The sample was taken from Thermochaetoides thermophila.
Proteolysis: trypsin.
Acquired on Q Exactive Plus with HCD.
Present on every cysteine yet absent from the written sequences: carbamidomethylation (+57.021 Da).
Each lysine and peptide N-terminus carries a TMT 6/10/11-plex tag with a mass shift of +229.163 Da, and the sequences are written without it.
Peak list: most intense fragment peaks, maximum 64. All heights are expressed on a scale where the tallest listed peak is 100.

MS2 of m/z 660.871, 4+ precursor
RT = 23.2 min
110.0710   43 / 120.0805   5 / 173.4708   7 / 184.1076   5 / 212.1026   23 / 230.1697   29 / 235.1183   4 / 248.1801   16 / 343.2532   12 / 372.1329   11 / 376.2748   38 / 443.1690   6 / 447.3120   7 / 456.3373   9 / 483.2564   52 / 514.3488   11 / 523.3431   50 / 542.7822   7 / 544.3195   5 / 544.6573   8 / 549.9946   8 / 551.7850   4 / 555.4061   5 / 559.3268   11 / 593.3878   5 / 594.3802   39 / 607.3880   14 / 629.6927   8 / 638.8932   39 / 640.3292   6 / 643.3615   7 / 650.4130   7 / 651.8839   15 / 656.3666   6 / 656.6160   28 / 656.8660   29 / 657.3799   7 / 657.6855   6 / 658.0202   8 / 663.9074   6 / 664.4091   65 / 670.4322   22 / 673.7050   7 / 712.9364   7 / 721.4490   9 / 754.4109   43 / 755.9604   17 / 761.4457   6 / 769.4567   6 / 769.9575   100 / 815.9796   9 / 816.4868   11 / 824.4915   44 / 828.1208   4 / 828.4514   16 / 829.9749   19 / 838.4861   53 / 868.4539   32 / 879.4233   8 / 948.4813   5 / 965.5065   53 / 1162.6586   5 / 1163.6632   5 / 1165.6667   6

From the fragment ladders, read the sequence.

The precursor, m/z 660.871 with charge state 4+, has neutral mass 2639.455 Da.

Reading the y ions from the C-terminus, with water plus a proton (19.018) as the start:
y1 376.2748: +357.2570 = K(+229.16)
y2 523.3431: +147.0683 = F
y3 594.3802: +71.0371 = A
y4 754.4109: +160.0307 = C(+57.02)
y5 868.4539: +114.0430 = N
y6 965.5065: +97.0526 = P
Remaining mass between the last y ion and MH+: 1674.96 = unidentified residues

From a start of one proton (1.007), the b ions read from the N-terminal end:
b1 343.2532: +342.2459 = L/I with the terminal +229.16
b2 456.3373: +113.0841 = L/I
b3 555.4061: +99.0688 = V
b4 670.4322: +115.0261 = D

Between the cleavages of b 670.4322 and y 965.5065, by the precursor mass: 1005.53 = unidentified residues

From these steps alone: LLVD(1005.53 Da)PNCAFK. Any L could be I.

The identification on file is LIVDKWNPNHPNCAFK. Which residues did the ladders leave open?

1005.53 = K[+229.1629]WNPNH (calculated 1005.535)
The peptide's calculated mass is 2639.461 Da.

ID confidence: very high
Identified fragments: y1 376.2748, y2 523.3431, y3 594.3802, y4 754.4109, y5 868.4539, y6 965.5065, y6^2 483.2564, y7^2 551.7850, y12^3 657.6855, b1 343.2532, b2 456.3373, b3 555.4061, b4 670.4322, b5^2 514.3488, b6^2 607.3880, b7^2 664.4091, b8^2 712.9364, b9^2 769.9575, b10^2 838.4861, b10^3 559.3268, b12^3 629.6927, y6-NH3 948.4813, b9-NH3^2 761.4457, b10-NH3^2 829.9749, parent-H2O^4 656.3666, parent-NH3^4 656.6160, int. NP-CO 184.1076, int. NP 212.1026, int. HP 235.1183, int. PNC 372.1329, int. PNCA 443.1690, imm(H) 110.0710, imm(F) 120.0805, tag ion 230.1697, parent-NH3^4 iso1 656.8660, y12^3 iso1 658.0202